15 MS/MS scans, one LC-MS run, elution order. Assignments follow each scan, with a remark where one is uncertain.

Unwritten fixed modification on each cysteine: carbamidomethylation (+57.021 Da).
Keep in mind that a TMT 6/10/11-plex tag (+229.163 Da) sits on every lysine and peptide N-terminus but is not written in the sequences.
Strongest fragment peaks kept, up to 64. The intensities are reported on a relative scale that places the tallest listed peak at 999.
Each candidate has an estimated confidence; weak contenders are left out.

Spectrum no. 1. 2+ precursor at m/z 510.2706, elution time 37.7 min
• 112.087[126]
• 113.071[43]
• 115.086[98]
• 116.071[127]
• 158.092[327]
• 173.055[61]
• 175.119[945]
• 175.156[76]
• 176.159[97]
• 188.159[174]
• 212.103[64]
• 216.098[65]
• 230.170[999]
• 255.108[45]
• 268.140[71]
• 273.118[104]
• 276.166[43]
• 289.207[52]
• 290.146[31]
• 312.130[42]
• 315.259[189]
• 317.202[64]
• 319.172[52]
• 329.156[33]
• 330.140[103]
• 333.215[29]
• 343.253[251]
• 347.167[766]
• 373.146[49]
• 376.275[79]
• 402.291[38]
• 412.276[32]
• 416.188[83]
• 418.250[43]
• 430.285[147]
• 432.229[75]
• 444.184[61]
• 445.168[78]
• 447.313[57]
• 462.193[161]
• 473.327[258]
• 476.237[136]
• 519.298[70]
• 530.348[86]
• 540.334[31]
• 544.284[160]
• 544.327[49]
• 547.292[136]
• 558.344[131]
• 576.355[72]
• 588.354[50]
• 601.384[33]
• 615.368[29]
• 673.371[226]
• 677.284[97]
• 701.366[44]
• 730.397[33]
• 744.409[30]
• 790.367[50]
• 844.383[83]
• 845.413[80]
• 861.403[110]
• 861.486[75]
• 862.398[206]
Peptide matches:
1. LSQN[Deamidated]GDR (0.99)
Ion assignments: 175.119 = y1, 290.146 = y2, 347.167 = y3, 462.193 = y4, 677.284 = y6, 343.253 = b1, 430.285 = b2, 558.344 = b3, 673.371 = b4, 730.397 = b5, 845.413 = b6, 158.092 = y1-NH3, 273.118 = y2-NH3, 329.156 = y3-H2O, 330.140 = y3-NH3, 444.184 = y4-H2O, 445.168 = y4-NH3, 412.276 = b2-H2O, 540.334 = b3-H2O, 315.259 = a1, 402.291 = a2, 530.348 = a3, 173.055 = N[Deamidated]G internal, 216.098 = SQ internal, 112.087 = immonium R-NH3, 230.170 = cleaved tag

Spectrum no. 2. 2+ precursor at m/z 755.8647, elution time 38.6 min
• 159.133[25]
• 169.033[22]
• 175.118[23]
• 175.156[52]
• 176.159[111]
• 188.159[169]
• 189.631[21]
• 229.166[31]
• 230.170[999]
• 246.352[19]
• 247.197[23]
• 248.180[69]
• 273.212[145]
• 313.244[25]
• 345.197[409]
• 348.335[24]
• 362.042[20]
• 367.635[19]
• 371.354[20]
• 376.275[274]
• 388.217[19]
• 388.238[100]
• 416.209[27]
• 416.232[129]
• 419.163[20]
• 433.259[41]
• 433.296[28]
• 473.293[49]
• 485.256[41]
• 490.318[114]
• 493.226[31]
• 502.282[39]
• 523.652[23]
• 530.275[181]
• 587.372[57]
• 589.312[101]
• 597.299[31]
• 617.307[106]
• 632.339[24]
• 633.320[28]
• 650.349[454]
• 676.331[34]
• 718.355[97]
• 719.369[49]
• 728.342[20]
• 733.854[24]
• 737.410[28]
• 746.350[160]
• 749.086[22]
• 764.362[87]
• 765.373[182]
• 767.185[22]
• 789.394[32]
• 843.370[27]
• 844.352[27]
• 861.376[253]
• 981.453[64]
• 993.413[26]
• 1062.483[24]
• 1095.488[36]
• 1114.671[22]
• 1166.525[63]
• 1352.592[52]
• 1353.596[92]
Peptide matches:
1. DANSEN[Deamidated]CNK (0.99)
Ion assignments: 376.275 = y1, 490.318 = y2, 650.349 = y3, 765.373 = y4, 981.453 = y6, 1095.488 = y7, 1166.525 = y8, 345.197 = b1, 416.232 = b2, 530.275 = b3, 617.307 = b4, 746.350 = b5, 861.376 = b6, 473.293 = y2-NH3, 632.339 = y3-H2O, 633.320 = y3-NH3, 728.342 = b5-H2O, 843.370 = b6-H2O, 844.352 = b6-NH3, 388.238 = a2, 502.282 = a3, 589.312 = a4, 718.355 = a5, 230.170 = cleaved tag

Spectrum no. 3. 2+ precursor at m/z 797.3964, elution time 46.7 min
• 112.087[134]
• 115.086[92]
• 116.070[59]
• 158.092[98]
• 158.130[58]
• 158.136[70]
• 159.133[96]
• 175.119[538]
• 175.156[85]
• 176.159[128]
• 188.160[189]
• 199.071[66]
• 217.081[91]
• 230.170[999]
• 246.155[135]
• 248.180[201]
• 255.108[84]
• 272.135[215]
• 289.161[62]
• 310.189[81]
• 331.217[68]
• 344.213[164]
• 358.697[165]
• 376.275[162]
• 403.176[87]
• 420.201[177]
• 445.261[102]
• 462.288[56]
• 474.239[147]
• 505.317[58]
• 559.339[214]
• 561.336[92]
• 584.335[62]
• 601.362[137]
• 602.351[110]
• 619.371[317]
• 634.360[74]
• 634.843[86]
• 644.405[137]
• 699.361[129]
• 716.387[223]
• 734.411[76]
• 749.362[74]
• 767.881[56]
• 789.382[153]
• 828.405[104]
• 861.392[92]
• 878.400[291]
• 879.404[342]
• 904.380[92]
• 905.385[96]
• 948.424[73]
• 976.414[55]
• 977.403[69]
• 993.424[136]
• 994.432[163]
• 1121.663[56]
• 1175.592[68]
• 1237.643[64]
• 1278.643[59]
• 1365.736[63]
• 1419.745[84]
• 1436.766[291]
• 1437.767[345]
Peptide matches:
1. NTRN[Deamidated]EISEMNR (0.99)
Ion assignments: 175.119 = y1, 289.161 = y2, 420.201 = y3, 749.362 = y6, 878.400 = y7, 993.424 = y8, 344.213 = b1, 445.261 = b2, 601.362 = b3, 716.387 = b4, 158.092 = y1-NH3, 272.135 = y2-NH3, 403.176 = y3-NH3, 976.414 = y8-NH3, 584.335 = b3-NH3, 699.361 = b4-NH3, 828.405 = b5-NH3, 112.087 = immonium R-NH3, 230.170 = cleaved tag, 994.432 = y8 iso1

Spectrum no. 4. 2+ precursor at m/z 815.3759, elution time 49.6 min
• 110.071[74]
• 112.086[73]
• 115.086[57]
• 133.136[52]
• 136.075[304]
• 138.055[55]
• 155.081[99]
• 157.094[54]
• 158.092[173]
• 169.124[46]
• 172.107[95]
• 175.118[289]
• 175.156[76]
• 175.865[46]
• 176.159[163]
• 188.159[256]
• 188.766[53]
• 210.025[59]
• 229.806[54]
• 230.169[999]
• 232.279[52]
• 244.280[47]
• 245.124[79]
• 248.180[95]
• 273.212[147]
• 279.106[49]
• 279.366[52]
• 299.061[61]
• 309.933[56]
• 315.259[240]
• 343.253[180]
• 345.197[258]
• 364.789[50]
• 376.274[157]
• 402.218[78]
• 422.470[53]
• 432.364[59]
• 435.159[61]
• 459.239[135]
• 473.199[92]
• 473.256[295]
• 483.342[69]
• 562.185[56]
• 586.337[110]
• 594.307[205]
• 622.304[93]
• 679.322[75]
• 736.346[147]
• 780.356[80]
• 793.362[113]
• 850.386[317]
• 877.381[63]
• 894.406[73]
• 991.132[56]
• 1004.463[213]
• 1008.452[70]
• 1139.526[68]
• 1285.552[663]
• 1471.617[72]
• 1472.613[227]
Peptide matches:
1. DGGYGGGGPGYSGGSR (0.99)
Ion assignments: 175.118 = y1, 780.356 = y8, 894.406 = y10, 1008.452 = y12, 1285.552 = y15, 345.197 = b1, 402.218 = b2, 459.239 = b3, 622.304 = b4, 679.322 = b5, 736.346 = b6, 793.362 = b7, 850.386 = b8, 1004.463 = b10, 158.092 = y1-NH3, 245.124 = y2-NH3, 877.381 = y10-NH3, 594.307 = a4, 112.086 = immonium R-NH3, 136.075 = immonium Y, 230.169 = cleaved tag

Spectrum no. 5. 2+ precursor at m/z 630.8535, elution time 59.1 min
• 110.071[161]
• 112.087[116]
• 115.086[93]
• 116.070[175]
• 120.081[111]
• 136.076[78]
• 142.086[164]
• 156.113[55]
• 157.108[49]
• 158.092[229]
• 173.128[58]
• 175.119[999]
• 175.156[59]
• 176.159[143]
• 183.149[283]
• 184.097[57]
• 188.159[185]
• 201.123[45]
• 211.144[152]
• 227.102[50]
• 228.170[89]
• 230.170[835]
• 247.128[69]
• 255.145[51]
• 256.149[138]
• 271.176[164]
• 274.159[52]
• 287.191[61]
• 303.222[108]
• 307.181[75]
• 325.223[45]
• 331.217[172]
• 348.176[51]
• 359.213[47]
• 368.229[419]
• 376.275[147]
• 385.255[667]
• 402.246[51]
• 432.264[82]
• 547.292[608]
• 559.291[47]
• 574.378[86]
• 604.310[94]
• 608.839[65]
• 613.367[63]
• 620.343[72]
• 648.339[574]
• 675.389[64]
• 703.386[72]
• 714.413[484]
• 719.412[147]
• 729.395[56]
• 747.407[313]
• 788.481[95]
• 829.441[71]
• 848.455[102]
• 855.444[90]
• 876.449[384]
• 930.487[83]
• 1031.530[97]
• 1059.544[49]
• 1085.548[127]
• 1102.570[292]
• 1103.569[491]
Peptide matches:
1. TTN[Deamidated]TVEPLR (0.99)
Ion assignments: 175.119 = y1, 385.255 = y3, 613.367 = y5, 714.413 = y6, 829.441 = y7, 930.487 = y8, 331.217 = b1, 432.264 = b2, 547.292 = b3, 648.339 = b4, 747.407 = b5, 876.449 = b6, 157.108 = y1-H2O, 158.092 = y1-NH3, 271.176 = y2-NH3, 368.229 = y3-NH3, 729.395 = b5-H2O, 303.222 = a1, 620.343 = a4, 719.412 = a5, 848.455 = a6, 173.128 = TV-CO internal, 183.149 = PL-CO internal, 201.123 = TV internal, 211.144 = PL internal, 227.102 = EP internal, 112.087 = immonium R-NH3, 230.170 = cleaved tag

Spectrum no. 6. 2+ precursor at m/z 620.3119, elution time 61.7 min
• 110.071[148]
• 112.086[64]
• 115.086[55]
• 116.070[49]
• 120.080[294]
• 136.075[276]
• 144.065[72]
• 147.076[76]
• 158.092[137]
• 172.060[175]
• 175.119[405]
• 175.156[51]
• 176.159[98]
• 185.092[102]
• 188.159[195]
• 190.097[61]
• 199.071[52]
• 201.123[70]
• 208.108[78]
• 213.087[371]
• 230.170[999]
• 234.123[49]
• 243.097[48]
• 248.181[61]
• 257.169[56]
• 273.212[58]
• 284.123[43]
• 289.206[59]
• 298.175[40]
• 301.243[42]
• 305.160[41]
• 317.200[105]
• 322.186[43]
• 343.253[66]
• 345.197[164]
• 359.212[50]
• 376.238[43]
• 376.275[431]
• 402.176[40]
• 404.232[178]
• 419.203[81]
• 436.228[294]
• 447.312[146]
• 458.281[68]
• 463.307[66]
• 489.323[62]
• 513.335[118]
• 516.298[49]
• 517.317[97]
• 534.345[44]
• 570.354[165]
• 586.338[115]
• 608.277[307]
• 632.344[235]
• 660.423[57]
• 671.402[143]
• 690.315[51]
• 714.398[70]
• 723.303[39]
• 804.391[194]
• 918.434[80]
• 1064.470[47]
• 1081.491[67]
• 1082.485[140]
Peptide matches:
1. SSLN[Deamidated]GDNFR (0.99)
Ion assignments: 175.119 = y1, 322.186 = y2, 436.228 = y3, 608.277 = y5, 723.303 = y6, 317.200 = b1, 404.232 = b2, 517.317 = b3, 632.344 = b4, 804.391 = b6, 918.434 = b7, 158.092 = y1-NH3, 305.160 = y2-NH3, 419.203 = y3-NH3, 289.206 = a1, 376.238 = a2, 489.323 = a3, 112.086 = immonium R-NH3, 120.080 = immonium F, 230.170 = cleaved tag

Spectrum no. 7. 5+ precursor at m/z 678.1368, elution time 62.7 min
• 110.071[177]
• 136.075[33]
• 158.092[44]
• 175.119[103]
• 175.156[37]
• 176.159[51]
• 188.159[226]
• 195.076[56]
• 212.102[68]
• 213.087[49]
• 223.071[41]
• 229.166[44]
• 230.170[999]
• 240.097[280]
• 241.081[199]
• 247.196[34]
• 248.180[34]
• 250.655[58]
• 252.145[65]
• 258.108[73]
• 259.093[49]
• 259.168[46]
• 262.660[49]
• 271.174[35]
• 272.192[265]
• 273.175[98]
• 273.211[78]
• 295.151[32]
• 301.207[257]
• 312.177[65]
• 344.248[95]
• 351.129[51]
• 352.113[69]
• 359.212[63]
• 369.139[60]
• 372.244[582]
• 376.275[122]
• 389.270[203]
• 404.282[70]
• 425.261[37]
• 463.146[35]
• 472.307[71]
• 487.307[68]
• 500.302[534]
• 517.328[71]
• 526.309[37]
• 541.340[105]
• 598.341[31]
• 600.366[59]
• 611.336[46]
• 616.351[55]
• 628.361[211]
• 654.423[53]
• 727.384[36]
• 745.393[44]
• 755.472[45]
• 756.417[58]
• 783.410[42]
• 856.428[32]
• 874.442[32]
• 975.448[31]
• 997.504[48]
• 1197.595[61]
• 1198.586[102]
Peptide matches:
1. AAQQQEEQEEKEEEDDEQTLHRAR picked at isotope +2 (0.85)
Ion assignments: 175.119 = y1, 301.207 = b1, 372.244 = b2, 500.302 = b3, 628.361 = b4, 756.417 = b5, 158.092 = y1-NH3, 611.336 = b4-NH3, 273.211 = a1, 344.248 = a2, 472.307 = a3, 600.366 = a4, 598.341 = EEK-H2O internal, 616.351 = EEK internal, 745.393 = EEKE internal, 110.071 = immonium H, 230.170 = cleaved tag

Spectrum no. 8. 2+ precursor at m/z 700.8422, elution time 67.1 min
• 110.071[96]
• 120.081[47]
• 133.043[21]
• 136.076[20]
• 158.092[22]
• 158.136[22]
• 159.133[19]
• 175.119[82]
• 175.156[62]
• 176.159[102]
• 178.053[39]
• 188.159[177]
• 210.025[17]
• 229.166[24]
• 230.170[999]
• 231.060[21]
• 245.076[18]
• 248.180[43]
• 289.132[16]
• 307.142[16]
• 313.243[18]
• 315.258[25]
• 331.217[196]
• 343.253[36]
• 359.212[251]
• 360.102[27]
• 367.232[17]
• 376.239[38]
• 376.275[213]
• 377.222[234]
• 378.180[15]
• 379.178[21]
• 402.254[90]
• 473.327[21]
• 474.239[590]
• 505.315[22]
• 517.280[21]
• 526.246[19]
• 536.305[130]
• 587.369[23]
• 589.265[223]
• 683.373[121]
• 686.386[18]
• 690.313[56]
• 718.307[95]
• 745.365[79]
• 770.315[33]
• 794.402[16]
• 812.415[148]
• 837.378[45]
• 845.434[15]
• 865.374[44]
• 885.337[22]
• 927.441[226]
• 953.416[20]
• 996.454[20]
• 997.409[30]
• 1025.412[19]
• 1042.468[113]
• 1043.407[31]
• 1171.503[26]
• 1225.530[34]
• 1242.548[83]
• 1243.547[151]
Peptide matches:
1. EN[Deamidated]DEFCK (0.99)
Ion assignments: 376.275 = y1, 536.305 = y2, 683.373 = y3, 812.415 = y4, 927.441 = y5, 1042.468 = y6, 359.212 = b1, 474.239 = b2, 589.265 = b3, 718.307 = b4, 865.374 = b5, 1025.412 = b6, 794.402 = y4-H2O, 331.217 = a1, 690.313 = a4, 837.378 = a5, 997.409 = a6, 231.060 = N[Deamidated]D internal, 245.076 = DE internal, 360.102 = N[Deamidated]DE internal, 120.081 = immonium F, 133.043 = immonium C(cam), 230.170 = cleaved tag

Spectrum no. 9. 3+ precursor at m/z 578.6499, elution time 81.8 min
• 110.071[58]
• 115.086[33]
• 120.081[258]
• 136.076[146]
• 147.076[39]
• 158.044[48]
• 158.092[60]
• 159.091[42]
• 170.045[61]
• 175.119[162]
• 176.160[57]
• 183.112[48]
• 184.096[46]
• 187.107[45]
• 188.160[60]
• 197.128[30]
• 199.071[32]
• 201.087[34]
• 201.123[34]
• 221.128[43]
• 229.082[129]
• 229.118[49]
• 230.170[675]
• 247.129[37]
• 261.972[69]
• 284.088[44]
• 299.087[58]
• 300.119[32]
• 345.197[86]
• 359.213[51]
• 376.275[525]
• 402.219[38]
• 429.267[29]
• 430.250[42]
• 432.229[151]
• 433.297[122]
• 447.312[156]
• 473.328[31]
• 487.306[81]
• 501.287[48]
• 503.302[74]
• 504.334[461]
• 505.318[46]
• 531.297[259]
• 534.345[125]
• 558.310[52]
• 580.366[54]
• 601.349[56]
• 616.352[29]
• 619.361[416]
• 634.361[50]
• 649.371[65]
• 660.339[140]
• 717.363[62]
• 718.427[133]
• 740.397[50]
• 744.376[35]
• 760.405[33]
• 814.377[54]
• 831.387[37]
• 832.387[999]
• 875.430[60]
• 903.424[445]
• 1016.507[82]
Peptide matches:
1. DSVEGDALVN[Deamidated]GAK (0.90)
Ion assignments: 376.275 = y1, 447.312 = y2, 504.334 = y3, 619.361 = y4, 718.427 = y5, 345.197 = b1, 432.229 = b2, 531.297 = b3, 660.339 = b4, 717.363 = b5, 832.387 = b6, 903.424 = b7, 1016.507 = b8, 487.306 = y3-NH3, 601.349 = y4-H2O, 814.377 = b6-H2O, 503.302 = a3, 875.430 = a7, 187.107 = SV internal, 201.123 = VE-CO internal, 229.118 = VE internal, 230.170 = cleaved tag

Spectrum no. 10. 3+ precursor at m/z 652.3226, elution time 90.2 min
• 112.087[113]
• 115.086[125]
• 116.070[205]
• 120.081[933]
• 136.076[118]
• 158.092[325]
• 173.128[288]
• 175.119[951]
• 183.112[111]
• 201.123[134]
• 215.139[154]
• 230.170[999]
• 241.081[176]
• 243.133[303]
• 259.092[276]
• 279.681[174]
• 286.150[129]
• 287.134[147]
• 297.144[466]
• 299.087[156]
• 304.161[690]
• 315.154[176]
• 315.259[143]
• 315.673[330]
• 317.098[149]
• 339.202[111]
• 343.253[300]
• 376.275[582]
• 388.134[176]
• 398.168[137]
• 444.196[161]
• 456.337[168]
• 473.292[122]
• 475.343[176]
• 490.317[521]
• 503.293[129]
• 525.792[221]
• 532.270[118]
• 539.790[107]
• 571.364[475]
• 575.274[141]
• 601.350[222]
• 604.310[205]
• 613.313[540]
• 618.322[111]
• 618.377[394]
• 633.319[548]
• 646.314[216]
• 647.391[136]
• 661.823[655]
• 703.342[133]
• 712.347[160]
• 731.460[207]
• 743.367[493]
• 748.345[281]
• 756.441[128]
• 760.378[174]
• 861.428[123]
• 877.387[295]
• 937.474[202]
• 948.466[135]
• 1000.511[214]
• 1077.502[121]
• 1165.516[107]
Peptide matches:
1. ERDFTSLEN[Deamidated]TVEER (0.99)
Ion assignments: 175.119 = y1, 304.161 = y2, 532.270 = y4, 633.319 = y5, 748.345 = y6, 877.387 = y7, 1077.502 = y9, 315.673 = b3++, 539.790 = b7++, 604.310 = b8++, 661.823 = b9++, 712.347 = b10++, 158.092 = y1-NH3, 286.150 = y2-H2O, 287.134 = y2-NH3, 613.313 = b3-NH3, 760.378 = b4-NH3, 861.428 = b5-NH3, 948.466 = b6-NH3, 703.342 = b10-H2O++, 646.314 = p-H2O+++, 173.128 = SL-CO internal, 183.112 = SL-H2O internal, 201.123 = SL internal, 215.139 = LE-CO internal, 241.081 = EE-H2O internal, 243.133 = LE internal, 259.092 = EE internal, 112.087 = immonium R-NH3, 120.081 = immonium F, 230.170 = cleaved tag

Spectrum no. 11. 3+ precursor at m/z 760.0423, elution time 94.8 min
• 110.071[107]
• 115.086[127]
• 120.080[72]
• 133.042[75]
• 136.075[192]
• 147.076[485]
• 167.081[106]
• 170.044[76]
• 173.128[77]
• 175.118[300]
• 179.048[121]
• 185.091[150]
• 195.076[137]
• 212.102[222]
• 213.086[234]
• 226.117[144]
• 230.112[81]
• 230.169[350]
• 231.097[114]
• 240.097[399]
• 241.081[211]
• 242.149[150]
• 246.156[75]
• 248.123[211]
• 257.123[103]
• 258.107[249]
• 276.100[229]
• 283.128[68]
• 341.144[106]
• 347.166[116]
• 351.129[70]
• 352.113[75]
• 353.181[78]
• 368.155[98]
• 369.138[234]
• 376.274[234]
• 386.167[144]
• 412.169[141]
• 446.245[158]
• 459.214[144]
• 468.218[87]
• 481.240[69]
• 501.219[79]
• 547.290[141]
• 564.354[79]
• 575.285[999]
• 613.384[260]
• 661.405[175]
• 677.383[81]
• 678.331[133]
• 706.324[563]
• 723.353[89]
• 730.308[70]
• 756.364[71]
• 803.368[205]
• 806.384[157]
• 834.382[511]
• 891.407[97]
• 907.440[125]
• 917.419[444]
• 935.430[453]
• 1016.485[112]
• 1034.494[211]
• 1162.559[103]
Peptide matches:
1. SEEMQTVQQEQLLQETQ (0.99)
Ion assignments: 147.076 = y1, 248.123 = y2, 446.245 = b2, 575.285 = b3, 706.324 = b4, 834.382 = b5, 935.430 = b6, 1034.494 = b7, 1162.559 = b8, 230.112 = y2-H2O, 231.097 = y2-NH3, 917.419 = b6-H2O, 1016.485 = b7-H2O, 547.290 = a3, 678.331 = a4, 806.384 = a5, 907.440 = a6, 368.155 = QQE-H2O internal, 386.167 = QQE internal, 230.169 = cleaved tag

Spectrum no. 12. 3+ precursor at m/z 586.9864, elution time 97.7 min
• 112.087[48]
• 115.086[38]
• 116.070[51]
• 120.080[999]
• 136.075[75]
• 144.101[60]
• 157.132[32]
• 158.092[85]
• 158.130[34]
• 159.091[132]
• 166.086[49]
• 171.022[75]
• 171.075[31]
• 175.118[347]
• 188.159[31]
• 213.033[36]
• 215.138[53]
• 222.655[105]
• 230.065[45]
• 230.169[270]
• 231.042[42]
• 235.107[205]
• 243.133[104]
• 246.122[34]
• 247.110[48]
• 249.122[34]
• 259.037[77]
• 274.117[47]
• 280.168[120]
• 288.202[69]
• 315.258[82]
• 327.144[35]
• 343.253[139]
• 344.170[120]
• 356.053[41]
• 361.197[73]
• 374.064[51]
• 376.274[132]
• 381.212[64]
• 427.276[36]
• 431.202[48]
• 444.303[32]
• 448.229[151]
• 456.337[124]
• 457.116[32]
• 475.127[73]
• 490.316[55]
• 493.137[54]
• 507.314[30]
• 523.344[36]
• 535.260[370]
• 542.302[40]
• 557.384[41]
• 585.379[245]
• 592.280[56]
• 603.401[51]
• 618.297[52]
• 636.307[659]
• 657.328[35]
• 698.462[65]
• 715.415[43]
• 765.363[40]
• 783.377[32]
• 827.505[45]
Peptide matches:
1. ILELEEEN[Deamidated]DRLR (0.99)
Ion assignments: 175.118 = y1, 288.202 = y2, 444.303 = y3, 222.655 = y3++, 280.168 = y4++, 343.253 = b1, 456.337 = b2, 585.379 = b3, 698.462 = b4, 827.505 = b5, 158.092 = y1-NH3, 427.276 = y3-NH3, 542.302 = y4-NH3, 657.328 = y5-NH3, 315.258 = a1, 557.384 = a3, 112.087 = immonium R-NH3, 230.169 = cleaved tag

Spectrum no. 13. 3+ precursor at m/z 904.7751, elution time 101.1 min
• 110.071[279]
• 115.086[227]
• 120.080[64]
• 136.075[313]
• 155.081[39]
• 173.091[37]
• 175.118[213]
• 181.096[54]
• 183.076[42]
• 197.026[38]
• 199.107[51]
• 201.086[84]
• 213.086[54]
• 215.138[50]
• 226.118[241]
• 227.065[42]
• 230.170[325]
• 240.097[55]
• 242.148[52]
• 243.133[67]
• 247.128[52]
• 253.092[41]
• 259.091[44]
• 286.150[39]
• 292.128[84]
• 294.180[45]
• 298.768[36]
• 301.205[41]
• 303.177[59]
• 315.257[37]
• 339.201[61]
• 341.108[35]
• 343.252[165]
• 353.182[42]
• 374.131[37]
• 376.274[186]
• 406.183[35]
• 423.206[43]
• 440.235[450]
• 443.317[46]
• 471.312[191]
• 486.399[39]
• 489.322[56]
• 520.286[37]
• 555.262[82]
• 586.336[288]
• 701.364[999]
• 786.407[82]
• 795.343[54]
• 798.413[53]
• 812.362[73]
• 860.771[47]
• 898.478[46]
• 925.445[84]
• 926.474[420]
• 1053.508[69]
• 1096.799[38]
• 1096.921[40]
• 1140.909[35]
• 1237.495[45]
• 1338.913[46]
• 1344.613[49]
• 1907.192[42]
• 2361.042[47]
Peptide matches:
1. LQN[Deamidated]DPQLEAEYQQLQEDHQR (0.99)
Ion assignments: 175.118 = y1, 303.177 = y2, 440.235 = y3, 555.262 = y4, 812.362 = y6, 925.445 = y7, 1053.508 = y8, 1344.613 = y10, 343.252 = b1, 471.312 = b2, 586.336 = b3, 701.364 = b4, 798.413 = b5, 926.474 = b6, 286.150 = y2-NH3, 423.206 = y3-NH3, 315.257 = a1, 443.317 = a2, 898.478 = a6, 173.091 = EA-CO internal, 183.076 = EA-H2O internal, 201.086 = EA internal, 213.086 = DP internal, 215.138 = LE-CO internal, 226.118 = PQ internal, 242.148 = QL internal, 243.133 = LE internal, 253.092 = DH internal, 292.128 = YQ internal, 339.201 = PQL internal, 110.071 = immonium H, 136.075 = immonium Y, 230.170 = cleaved tag

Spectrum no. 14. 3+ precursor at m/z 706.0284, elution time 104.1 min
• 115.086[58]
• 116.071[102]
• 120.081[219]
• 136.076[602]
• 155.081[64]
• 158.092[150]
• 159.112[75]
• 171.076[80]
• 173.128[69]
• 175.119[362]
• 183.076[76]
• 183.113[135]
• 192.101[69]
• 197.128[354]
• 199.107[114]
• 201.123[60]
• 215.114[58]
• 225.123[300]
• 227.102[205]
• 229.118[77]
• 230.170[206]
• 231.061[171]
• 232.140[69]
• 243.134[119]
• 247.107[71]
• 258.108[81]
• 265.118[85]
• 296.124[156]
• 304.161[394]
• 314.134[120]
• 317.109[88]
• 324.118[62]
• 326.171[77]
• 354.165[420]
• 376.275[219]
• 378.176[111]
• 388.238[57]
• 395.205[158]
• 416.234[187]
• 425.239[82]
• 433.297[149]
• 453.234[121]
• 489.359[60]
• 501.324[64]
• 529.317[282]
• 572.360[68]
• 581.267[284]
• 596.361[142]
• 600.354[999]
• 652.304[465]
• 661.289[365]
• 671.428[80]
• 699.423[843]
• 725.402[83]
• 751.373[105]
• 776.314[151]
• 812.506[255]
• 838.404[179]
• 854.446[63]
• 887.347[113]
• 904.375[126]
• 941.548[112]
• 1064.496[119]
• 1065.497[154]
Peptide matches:
1. GEIAVLEATVQN[Deamidated]NQDER (0.98)
Ion assignments: 175.119 = y1, 304.161 = y2, 661.289 = y5, 776.314 = y6, 904.375 = y7, 416.234 = b2, 529.317 = b3, 600.354 = b4, 699.423 = b5, 812.506 = b6, 941.548 = b7, 158.092 = y1-NH3, 265.118 = y4-H2O++, 887.347 = y7-NH3, 388.238 = a2, 501.324 = a3, 572.360 = a4, 671.428 = a5, 230.170 = cleaved tag

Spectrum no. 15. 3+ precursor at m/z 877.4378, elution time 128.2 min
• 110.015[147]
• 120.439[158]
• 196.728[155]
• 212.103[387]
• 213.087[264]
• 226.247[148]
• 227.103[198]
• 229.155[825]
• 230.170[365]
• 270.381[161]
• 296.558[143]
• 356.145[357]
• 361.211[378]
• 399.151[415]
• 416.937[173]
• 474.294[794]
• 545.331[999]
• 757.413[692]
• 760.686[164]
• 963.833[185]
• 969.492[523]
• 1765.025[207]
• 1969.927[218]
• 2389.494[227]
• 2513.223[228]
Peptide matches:
1. MLAPDPDPN[Deamidated]GELLPGSPNPEEPI picked at isotope +1 (0.65)
2. MLAPDPDPNGELLPGSPN[Deamidated]PEEPI picked at isotope +1 (0.20)
Ion assignments for the first candidate: 229.155 = y2, 361.211 = b1, 474.294 = b2, 545.331 = b3, 757.413 = b5, 969.492 = b7, 212.103 = PN internal, 213.087 = PD internal, 227.103 = PE internal, 356.145 = PEE internal, 399.151 = PN[Deamidated]GE internal, 230.170 = cleaved tag

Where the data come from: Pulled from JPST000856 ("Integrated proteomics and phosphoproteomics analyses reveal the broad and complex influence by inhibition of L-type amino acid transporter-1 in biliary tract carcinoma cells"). The biological source of the sample is Homo sapiens. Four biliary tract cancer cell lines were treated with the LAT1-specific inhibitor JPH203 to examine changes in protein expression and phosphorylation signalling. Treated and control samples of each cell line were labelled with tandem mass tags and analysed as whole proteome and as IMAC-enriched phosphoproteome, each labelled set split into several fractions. Enzyme used for proteolysis: trypsin. Note that the instrument was Q Exactive.